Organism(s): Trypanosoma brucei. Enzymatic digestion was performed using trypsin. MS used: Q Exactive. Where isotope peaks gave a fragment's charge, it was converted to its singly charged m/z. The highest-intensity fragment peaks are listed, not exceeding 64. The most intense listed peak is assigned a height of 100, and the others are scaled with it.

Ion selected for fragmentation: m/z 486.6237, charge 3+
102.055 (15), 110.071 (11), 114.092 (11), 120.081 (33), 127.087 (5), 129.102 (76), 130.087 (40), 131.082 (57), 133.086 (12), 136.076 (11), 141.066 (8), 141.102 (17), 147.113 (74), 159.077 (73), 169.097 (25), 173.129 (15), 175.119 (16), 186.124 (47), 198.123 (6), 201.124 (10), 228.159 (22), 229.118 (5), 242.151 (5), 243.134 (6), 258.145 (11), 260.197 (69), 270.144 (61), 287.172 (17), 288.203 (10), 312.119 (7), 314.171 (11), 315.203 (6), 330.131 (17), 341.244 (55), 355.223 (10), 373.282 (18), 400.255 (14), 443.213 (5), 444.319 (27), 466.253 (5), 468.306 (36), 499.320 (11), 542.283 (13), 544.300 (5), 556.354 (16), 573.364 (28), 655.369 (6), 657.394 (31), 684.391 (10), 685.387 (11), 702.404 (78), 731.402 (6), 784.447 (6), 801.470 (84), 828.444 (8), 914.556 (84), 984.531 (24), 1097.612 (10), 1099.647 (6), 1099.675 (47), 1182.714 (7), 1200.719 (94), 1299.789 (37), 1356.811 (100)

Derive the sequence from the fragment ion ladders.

For the precursor at m/z 486.6237 in charge state 3+, the neutral mass is 1456.849 Da.

y series | from C-terminus | start H2O + H+ (19.018):
y1 147.113: +128.095 = K
y2 260.197: +113.084 = L/I
y3 373.282: +113.085 = L/I
y4 444.319: +71.037 = A
y5 573.364: +129.045 = E
y6 702.404: +129.040 = E
y7 801.470: +99.066 = V
y8 914.556: +113.086 = L/I
y9 1099.675: +185.119 = K(+57.02)
y10 1200.719: +101.044 = T
y11 1299.789: +99.070 = V
y12 1356.811: +57.022 = G
End of the y ladder to MH+: 101.05 = T

From a start of one proton (1.007), the b ions read from the N-terminal end:
b2 159.077: +158.070 = a mass that would fit A + S, or G + T
b3 258.145: +99.068 = V
b(n) 657.394: +399.249 = an unread stretch

With a calculated mass of 1456.850 Da, TGVTK[Carbamidomethyl]LVEEALLK is the matched peptide. The ladders do not distinguish L from I.

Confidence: 90%
Assigned peaks:
y1 147.113
y2 260.197
y3 373.282
y4 444.319
y5 573.364
y6 702.404
y7 801.470
y8 914.556
y9 1099.675
y10 1200.719
y11 1299.789
y12 1356.811
b2 159.077
b3 258.145
b6 657.394
y1-H2O 129.102
y1-NH3 130.087
y6-H2O 684.391
y7-NH3 784.447
y10-H2O 1182.714
b2-H2O 141.066
a2 131.082
VT-CO internal 173.129
VT internal 201.124
VE internal 229.118
TK[Carbamidomethyl] internal 287.172
EEA-H2O internal 312.119
EAL internal 314.171
EEA internal 330.131
TK[Carbamidomethyl]L internal 400.255
EEAL internal 443.213
Imm-E 102.055